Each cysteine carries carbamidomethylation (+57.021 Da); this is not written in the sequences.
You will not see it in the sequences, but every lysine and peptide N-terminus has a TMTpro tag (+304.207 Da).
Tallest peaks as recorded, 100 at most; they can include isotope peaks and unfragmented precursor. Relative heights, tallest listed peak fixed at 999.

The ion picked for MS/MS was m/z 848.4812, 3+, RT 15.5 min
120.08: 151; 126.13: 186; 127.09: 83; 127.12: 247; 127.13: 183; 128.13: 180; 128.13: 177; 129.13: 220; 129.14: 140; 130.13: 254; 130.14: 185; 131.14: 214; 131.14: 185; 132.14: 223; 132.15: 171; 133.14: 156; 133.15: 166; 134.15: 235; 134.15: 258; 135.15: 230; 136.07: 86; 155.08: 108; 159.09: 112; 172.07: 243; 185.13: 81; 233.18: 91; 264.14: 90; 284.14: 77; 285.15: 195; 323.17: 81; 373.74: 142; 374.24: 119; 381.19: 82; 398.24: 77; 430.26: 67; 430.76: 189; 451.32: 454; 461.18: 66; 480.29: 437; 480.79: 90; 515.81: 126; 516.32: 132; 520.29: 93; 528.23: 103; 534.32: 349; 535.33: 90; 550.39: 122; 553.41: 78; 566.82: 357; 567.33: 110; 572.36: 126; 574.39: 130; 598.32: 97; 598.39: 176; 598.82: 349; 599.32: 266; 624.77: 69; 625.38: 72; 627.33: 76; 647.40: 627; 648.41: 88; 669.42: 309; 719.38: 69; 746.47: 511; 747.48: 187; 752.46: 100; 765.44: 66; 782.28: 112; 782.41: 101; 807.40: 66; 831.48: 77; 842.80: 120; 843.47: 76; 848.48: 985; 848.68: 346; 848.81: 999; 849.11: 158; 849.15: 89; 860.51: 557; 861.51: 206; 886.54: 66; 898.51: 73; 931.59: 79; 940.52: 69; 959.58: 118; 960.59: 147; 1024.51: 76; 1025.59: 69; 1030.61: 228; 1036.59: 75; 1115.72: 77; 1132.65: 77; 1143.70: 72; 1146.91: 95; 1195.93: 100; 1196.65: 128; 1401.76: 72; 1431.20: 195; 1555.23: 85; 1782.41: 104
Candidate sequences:
- TQLVNVAIFGPPWM[Oxidation]AFK, 99%
Modified residues: oxidation on M14
Theoretical neutral mass: 2542.4267 Da
Protein's organism: Homo sapiens
Observed mass: 2542.422 Da
Residues whose order the peaks leave open: T1-Q2, P11-M14
Fragment annotation: 451.32: y1 | 598.39: y2 | 669.42: y3 | 1196.65: y7 | 598.82: y7^2 | 627.33: y8^2 | 534.32: b2 | 647.40: b3 | 746.47: b4 | 860.51: b5 | 959.58: b6 | 1030.61: b7 | 1143.70: b8 | 752.46: y4-CH4SO | 1132.65: y7-CH4SO | 566.82: y7-CH4SO^2 | 940.52: y14-NH3^2 | 516.32: b2-H2O | 843.47: b5-NH3 | 931.59: a6 | 842.80: precursor-NH3^3 | 848.48: precursor^3 | 127.09: int. GP-CO | 155.08: int. GP | 185.13: int. AI | 285.15: int. NVA | 381.19: int. PPW | 398.24: int. NVAI | 528.23: int. PPWM[Oxidation] | 120.08: imm F | 159.09: imm W | 126.13: reporter | 127.12: reporter | 127.13: reporter | 128.13: reporter | 128.13: reporter | 129.13: reporter | 129.14: reporter | 130.13: reporter | 130.14: reporter | 131.14: reporter | 131.14: reporter | 132.14: reporter | 132.15: reporter | 133.14: reporter | 133.15: reporter | 134.15: reporter | 134.15: reporter | 135.15: reporter | 535.33: b2 isotope | 567.33: y7-CH4SO^2 isotope | 599.32: y7^2 isotope | 648.41: b3 isotope | 747.48: b4 isotope | 848.81: precursor^3 isotope | 849.15: precursor^3 2nd isotope | 861.51: b5 isotope

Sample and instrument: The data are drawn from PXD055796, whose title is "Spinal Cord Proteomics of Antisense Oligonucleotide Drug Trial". The sample material stems from Homo sapiens. The sample: run type: fraction series; material: spinal cord tissue; extract: high-pH reversed-phase peptide fraction; fraction: 57. Protease for the digest: trypsin. Spectra from Orbitrap Astral, fragmentation method HCD.